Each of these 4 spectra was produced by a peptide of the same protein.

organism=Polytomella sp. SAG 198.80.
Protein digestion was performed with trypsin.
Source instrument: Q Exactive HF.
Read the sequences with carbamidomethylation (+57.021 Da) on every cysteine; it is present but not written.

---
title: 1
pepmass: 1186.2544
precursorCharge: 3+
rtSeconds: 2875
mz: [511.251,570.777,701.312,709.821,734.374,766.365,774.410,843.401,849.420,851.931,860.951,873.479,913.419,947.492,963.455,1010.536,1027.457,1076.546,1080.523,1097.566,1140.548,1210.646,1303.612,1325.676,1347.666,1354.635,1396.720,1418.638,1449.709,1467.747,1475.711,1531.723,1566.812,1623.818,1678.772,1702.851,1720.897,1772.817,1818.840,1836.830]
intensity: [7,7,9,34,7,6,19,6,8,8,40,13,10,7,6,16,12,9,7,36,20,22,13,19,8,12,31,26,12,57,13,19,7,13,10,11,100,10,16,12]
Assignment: M[+15.9949]NSQVSHLNLYDLFGTPGVAADISHVNTNAQVK
Probability: 98%
Fragment assignments: 774.410 is y7, 873.479 is y8, 1010.536 is y9, 1097.566 is y10, 1210.646 is y11, 1325.676 is y12, 1396.720 is y13, 1467.747 is y14, 734.374 is y14++, 1566.812 is y15, 1623.818 is y16, 1720.897 is y17, 860.951 is y17++, 913.419 is b8, 1027.457 is b9, 1140.548 is b10, 570.777 is b10++, 1303.612 is b11, 1418.638 is b12, 709.821 is b12++, 1531.723 is b13, 766.365 is b13++, 1678.772 is b14, 1836.830 is b16, 849.420 is b8-CH4SO, 1076.546 is b10-CH4SO, 1354.635 is b12-CH4SO, 701.312 is b12-NH3++, 1818.840 is b16-H2O, 511.251 is internal PGVAAD

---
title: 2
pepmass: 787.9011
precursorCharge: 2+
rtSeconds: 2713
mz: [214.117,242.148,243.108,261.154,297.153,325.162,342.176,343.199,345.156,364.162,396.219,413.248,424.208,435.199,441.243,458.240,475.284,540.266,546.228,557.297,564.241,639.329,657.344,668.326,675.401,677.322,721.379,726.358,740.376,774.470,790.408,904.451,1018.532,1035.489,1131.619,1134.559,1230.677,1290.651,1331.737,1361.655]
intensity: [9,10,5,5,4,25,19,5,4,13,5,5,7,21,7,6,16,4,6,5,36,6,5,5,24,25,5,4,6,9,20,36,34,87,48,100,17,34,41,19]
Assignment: VNAGVVMNLIEACGK
Probability: 99%
Fragment assignments: 364.162 is y3, 435.199 is y4, 564.241 is y5, 677.322 is y6, 790.408 is y7, 904.451 is y8, 1035.489 is y9, 1134.559 is y10, 1290.651 is y12, 214.117 is b2, 342.176 is b4, 441.243 is b5, 546.228 is y5-H2O, 413.248 is a5, 243.108 is internal NAG, 345.156 is internal VMN, 458.240 is internal VMNL

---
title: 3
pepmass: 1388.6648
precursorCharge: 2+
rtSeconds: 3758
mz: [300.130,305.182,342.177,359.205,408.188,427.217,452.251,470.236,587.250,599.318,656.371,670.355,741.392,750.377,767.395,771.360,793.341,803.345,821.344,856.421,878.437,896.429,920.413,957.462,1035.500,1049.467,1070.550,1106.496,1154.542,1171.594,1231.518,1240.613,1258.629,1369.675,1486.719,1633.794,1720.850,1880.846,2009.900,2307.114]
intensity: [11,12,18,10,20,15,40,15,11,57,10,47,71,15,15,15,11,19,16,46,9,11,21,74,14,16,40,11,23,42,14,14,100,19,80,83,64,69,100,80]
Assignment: GLNGQPTVECSFVESTLTDAAFFASK
Probability: 99%
Fragment assignments: 305.182 is y3, 452.251 is y4, 599.318 is y5, 670.355 is y6, 741.392 is y7, 856.421 is y8, 957.462 is y9, 1070.550 is y10, 1171.594 is y11, 1258.629 is y12, 1486.719 is y14, 1633.794 is y15, 1720.850 is y16, 1880.846 is y17, 2009.900 is y18, 2307.114 is y21, 342.177 is b4, 470.236 is b5, 767.395 is b8, 1240.613 is y12-H2O, 1369.675 is y13-H2O, 750.377 is b8-NH3, 878.437 is b9-H2O, 300.130 is internal NGQ, 427.217 is internal PTVE, 587.250 is internal PTVEC

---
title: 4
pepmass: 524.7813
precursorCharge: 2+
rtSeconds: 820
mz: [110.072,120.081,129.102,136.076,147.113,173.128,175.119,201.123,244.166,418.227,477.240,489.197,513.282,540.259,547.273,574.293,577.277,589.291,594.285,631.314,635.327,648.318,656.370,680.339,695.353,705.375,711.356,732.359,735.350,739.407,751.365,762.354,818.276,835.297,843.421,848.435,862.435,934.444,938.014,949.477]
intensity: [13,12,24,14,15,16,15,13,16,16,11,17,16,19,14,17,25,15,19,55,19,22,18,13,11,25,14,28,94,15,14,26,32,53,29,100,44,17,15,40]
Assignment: VTLSTEGVDK
Probability: 99%
Fragment assignments: 147.113 is y1, 418.227 is y4, 547.273 is y5, 648.318 is y6, 735.350 is y7, 848.435 is y8, 949.477 is y9, 201.123 is b2, 129.102 is y1-H2O, 173.128 is a2

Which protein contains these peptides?
Malate dehydrogenase (PPAR00522_LOCUS17819, A0A6U0Y689, Polytomella parva).

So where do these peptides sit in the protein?
MNSQVSHLNLYDLFGTPGVAADISHVNTNAQVK (46-78), VNAGVVMNLIEACGK (115-129), GLNGQPTVECSFVESTLTDAAFFASK (264-289), VTLSTEGVDK (290-299).

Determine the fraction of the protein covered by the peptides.
25% coverage, from 84 of 335 residues.